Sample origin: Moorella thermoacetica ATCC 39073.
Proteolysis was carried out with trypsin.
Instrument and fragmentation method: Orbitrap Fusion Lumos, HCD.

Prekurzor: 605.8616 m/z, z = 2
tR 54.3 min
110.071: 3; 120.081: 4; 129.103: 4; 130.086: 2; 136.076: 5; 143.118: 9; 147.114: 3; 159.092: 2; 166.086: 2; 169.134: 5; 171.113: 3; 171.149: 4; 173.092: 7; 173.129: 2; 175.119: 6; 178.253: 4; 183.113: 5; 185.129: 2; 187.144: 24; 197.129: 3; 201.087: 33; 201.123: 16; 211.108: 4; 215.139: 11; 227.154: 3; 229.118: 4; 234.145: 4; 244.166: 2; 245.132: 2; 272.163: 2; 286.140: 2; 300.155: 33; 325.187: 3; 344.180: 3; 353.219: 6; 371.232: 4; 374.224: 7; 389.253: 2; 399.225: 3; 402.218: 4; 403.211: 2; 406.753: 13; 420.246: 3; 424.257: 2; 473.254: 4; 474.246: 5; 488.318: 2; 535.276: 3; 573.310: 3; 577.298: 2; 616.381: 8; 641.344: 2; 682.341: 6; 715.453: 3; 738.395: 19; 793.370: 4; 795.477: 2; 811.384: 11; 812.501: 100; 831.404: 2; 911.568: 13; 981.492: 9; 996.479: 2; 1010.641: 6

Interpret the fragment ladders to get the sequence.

Precursor m/z = 605.8616, charge = 2+, neutral mass = 1209.709 Da.

Here is the y series, read from the C-terminus and starting from water plus a proton (19.018):
y1 175.119: +156.101 = R
y3 389.253: +214.134 = a mass that would fit L/I + T
y4 488.318: +99.065 = V
y5 616.381: +128.063 = Q
y6 715.453: +99.072 = V
y7 812.501: +97.048 = P
y8 911.568: +99.067 = V
y9 1010.641: +99.073 = V
The last y ion falls 200.07 short of MH+, which corresponds to a mass that would fit A + E

b ions: N-terminus first, starting mass one proton (1.007):
b2 201.087: +200.080 = a mass that would fit A + E
b3 300.155: +99.068 = V
b4 399.225: +99.070 = V

These steps get as far as [gap 200.080]VVPVQV[gap 214.134]R, leaving the gaps open.

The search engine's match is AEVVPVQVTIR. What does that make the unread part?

200.080: AE, 200.080 by calculation
214.134: TI, 214.132 by calculation
Calculated mass 1209.708 Da; observed 1209.709 Da.

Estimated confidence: very strong
Peaks accounted for: 812.501 y7 | 300.155 b3 | 201.087 b2 | 187.144 internal TI-CO | 201.123 internal VT | 911.568 y8 | 406.753 y7^2+ | 215.139 internal TI | 616.381 y5 | 173.092 a2 | 175.119 y1 | 1010.641 y9 | 183.113 internal VT-H2O | 169.134 internal VP-CO | 229.118 internal EV | 371.232 a4 | 211.108 internal EV-H2O | 197.129 internal VP | 715.453 y6 | 325.187 internal PVQ | 399.225 b4 | 424.257 internal VPVQ | 488.318 y4 | 173.129 internal VT-CO | 272.163 a3 | 389.253 y3 | 795.477 y7-NH3